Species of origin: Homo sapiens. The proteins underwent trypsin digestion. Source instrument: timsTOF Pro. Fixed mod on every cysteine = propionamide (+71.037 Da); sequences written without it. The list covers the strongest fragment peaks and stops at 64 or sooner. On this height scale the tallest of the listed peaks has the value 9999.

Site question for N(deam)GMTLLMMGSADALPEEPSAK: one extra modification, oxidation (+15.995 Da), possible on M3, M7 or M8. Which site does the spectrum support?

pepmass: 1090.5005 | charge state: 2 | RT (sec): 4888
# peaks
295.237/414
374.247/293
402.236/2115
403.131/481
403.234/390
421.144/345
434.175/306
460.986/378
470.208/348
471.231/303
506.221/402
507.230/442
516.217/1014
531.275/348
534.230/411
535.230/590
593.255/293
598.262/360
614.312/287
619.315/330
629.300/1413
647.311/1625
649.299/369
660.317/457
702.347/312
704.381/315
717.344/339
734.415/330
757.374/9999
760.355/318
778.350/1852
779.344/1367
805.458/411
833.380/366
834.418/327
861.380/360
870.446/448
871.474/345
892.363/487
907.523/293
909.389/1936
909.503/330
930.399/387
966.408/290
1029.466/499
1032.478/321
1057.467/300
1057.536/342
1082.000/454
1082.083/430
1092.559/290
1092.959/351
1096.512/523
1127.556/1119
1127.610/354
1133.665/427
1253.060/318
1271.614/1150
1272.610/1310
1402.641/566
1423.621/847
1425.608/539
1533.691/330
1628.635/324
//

The site is M3: N(deam)GM(ox)TLLMMGSADALPEEPSAK. M3 accounts for b4 at 421.144, b5 at 534.230 and b6 at 647.311, which M7 cannot do. b6 at 647.311, b7 at 778.350 and y14 at 1402.641 will fit M3 but will not fit M8.

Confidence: 0.98
Annotated peaks: 402.236 (y4), 531.275 (y5), 660.317 (y6), 757.374 (y7), 870.446 (y8), 1127.556 (y11), 1271.614 (y13), 1402.641 (y14), 1533.691 (y15), 421.144 (b4), 534.230 (b5), 647.311 (b6), 778.350 (b7), 909.389 (b8), 966.408 (b9), 1423.621 (b14), 403.131 (b4-18), 516.217 (b5-18), 629.300 (b6-18), 892.363 (b8-17), 619.315 (a6), 1082.000 (prec-17(2+)), 1272.610 (y13 iso1)